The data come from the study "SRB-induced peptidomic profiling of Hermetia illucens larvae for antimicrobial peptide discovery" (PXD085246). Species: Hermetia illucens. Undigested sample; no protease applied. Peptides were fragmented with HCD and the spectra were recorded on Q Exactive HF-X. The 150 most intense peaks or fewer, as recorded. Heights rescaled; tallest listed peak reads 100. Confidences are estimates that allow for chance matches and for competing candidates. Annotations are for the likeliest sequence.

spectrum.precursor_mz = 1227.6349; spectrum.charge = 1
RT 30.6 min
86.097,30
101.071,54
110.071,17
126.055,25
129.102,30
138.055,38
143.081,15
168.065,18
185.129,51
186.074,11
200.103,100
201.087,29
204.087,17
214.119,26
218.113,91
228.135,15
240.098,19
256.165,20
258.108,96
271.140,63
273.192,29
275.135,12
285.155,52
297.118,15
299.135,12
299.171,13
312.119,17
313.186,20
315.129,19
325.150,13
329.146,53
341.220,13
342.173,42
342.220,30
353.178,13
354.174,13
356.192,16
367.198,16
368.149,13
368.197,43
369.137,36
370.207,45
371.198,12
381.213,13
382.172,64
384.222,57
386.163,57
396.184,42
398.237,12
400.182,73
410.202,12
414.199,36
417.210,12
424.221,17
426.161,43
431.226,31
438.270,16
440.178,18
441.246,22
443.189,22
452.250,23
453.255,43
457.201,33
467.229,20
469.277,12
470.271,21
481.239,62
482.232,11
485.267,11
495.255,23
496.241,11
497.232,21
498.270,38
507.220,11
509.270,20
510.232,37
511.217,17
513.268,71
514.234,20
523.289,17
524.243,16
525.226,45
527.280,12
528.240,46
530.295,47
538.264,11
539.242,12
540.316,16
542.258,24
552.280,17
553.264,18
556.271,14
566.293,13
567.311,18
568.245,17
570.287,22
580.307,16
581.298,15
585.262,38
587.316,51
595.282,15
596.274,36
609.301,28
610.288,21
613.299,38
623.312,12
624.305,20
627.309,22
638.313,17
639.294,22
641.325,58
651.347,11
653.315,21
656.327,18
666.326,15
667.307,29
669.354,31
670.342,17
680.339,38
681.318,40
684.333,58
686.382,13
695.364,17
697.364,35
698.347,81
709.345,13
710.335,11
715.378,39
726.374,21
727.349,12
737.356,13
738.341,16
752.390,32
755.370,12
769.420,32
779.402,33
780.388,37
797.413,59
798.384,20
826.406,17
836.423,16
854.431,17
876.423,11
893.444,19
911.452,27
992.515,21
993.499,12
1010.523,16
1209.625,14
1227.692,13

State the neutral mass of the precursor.
The expression (m/z − 1.00728) × 1 evaluates to 1226.628 Da.

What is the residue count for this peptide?
The peptide is 13 residues long.

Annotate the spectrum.
- y2-H2O, 200.103
- y2, 218.113
- b7, 698.347
- internal AAQE, 400.182
- b5, 513.268
- internal AAQ, 271.140
- b8, 797.413
- b6, 641.325
- b4, 384.222
- imm(Q), 101.071
- internal AQE, 329.146
- internal QGV, 285.155
- y7, 587.316
- b2, 185.129
- y6, 530.295
- b7-NH3, 681.318
- y8, 715.378
- b7-H2O, 680.339
- b8-NH3, 780.388
- internal EQGV, 414.199
- internal AQEQ, 457.201
- b8-H2O, 779.402
- a8, 769.420
- y5, 431.226
- imm(L/I), 86.097
- b10, 911.452
- internal GVG, 214.119
- internal QEQG, 443.189
- y7-NH3, 570.287
- b11-H2O, 992.515
- b6-NH3, 624.305
- internal VGGV, 313.186
- b3, 256.165
- b10-H2O, 893.444
- internal EQG, 315.129
- b9, 854.431
- y9-H2O, 826.406
- b11, 1010.523
- y4-H2O, 356.192
- b9-H2O, 836.423
- internal EQG-H2O, 297.118
- parent-H2O, 1209.625
- y3-H2O, 299.171
- b6-H2O, 623.312
- b11-NH3, 993.499

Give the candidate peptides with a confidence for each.
IAAQEQGVGGVQA [very high, 99%]